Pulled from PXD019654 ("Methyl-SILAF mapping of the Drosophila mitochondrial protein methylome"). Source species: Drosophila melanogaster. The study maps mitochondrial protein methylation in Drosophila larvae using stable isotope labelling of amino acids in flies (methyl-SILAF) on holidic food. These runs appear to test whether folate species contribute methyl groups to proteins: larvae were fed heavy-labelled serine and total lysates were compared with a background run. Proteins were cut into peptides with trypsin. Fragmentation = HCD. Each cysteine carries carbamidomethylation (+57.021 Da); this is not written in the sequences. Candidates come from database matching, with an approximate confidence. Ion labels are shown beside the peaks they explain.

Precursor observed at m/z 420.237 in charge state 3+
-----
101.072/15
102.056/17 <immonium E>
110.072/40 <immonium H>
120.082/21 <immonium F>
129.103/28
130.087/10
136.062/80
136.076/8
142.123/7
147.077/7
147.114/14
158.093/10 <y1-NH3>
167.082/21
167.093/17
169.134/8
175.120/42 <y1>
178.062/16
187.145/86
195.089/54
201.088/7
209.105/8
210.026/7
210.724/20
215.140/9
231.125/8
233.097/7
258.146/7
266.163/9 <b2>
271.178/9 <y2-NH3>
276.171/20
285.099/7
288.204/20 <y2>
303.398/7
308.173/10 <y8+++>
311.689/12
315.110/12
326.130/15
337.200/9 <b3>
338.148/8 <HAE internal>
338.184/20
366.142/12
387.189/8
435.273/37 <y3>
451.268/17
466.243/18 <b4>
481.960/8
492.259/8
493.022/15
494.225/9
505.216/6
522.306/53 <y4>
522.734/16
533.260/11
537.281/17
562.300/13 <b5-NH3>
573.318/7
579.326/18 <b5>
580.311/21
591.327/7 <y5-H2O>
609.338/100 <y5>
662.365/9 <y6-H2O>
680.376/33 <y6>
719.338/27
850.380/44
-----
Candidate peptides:
1) KHAEIASSFIR: 99%
Modifications: none; Calculated mass: 1257.6830 Da; Backbone bonds with an ion: 9 of 10; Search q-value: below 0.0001; Source protein: GEO11443p1 (UQCR-6.4, Q500Y7); Organism: Drosophila melanogaster; Stretches of unproven order: K1-H2